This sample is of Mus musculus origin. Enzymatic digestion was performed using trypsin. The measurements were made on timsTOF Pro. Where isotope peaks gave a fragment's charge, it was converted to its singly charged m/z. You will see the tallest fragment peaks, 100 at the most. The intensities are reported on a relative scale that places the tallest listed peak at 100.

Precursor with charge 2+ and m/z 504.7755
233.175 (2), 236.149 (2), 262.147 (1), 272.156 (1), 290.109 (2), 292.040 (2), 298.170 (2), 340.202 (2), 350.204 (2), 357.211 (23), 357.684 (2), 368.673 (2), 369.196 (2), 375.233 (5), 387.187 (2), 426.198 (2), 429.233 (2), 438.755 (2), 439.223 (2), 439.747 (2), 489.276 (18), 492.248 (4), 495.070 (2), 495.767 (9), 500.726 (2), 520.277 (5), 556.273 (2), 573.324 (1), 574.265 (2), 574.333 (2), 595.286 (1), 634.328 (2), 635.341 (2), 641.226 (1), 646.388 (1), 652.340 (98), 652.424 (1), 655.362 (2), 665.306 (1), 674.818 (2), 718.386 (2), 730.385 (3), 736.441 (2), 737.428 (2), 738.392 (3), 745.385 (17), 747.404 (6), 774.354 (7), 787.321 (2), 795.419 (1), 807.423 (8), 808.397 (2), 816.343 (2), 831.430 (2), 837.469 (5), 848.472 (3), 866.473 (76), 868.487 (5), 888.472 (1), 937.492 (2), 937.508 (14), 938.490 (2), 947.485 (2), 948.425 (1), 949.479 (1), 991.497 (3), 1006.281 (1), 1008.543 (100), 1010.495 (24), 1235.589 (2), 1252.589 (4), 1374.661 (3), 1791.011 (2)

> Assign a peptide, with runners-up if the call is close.
AAK(hib)YNISR
Chance of being right: 90%

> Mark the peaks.
* 262.15 = y(2)
* 375.23 = y(3)
* 489.28 = y(4)
* 652.34 = y(5)
* 866.47 = y(6)
* 937.51 = y(7)
* 357.21 = b(3)
* 520.28 = b(4)
* 634.33 = b(5)
* 747.40 = b(6)
* 848.47 = y(6)-H2O
* 730.39 = b(6)-NH3
* 495.77 = prec-H2O++
* 1008.54 = prec
* 492.25 = int(K(hib)YN)

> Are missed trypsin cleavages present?
It has none.